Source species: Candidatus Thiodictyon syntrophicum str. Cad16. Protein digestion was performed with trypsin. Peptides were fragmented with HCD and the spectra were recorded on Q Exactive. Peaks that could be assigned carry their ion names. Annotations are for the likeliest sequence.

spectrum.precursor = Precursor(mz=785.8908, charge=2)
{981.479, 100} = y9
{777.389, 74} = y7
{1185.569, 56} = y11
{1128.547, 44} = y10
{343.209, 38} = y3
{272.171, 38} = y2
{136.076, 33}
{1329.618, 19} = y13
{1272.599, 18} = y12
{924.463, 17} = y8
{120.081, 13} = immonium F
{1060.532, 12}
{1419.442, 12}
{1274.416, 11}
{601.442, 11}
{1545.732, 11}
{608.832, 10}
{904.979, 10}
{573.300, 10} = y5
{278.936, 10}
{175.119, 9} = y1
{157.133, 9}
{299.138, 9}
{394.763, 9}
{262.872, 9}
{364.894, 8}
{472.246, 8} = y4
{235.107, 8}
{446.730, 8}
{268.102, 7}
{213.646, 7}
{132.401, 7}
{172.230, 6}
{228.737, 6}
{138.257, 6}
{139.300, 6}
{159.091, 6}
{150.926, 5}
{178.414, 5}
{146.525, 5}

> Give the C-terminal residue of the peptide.
That is arginine (R).

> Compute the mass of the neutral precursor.
Computed: 1569.767 Da. Method: (m/z − 1.00728) × 2.

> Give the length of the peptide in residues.
Its length is 16 residues.

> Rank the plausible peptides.
AGLGSGFGFGFTEAPR [probable, 90%]